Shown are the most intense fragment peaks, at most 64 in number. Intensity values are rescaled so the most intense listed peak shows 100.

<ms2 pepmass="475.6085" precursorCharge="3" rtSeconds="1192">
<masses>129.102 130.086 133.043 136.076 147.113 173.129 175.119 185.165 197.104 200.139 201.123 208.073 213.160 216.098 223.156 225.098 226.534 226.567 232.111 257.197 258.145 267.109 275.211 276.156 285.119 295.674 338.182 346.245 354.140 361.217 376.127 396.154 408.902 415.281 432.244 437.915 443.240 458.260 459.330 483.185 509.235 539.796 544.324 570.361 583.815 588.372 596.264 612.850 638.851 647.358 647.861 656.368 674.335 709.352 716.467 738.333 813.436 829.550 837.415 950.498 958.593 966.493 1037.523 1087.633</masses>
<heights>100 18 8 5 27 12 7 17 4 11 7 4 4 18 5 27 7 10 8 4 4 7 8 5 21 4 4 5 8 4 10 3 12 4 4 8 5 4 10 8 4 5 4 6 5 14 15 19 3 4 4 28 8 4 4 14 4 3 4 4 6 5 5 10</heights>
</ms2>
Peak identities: y1 (147.11); y2 (275.21); y3 (346.25); y4 (459.33); y5 (588.37); y6 (716.47); y7 (829.55); y7^2 (415.28); y8 (958.59); y9 (1087.63); y9^2 (544.32); y10^2 (612.85); y10^3 (408.90); y11^2 (656.37); y11^3 (437.92); b2 (201.12); b3 (338.18); b5 (596.26); b6 (709.35); b8 (966.49); y1-18 (129.10); y1-17 (130.09); y2-18 (257.20); y5-18 (570.36); y11-18^2 (647.36); a2 (173.13); int SHE (354.14); int HEE (396.15); int SHEE (483.19); int HEEL (509.24); y11-18^2 isotope (647.86)
Top hit: ISHEELKELAKK (0.99)
Precursor mass error: +0.1 ppm | Explained intensity: 59% | Source protein: D-ribose pyranase (rbsD, H9U9W7)

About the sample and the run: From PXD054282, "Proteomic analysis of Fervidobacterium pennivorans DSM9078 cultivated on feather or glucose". The sample comes from Fervidobacterium pennivorans DSM 9078. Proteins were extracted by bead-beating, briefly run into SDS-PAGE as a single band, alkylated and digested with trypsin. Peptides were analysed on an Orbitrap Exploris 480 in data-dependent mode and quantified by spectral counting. Experimental condition: strain: DSM 9078; genome: CP003260. The protease used was trypsin. The instrument in this experiment was Orbitrap Exploris 480.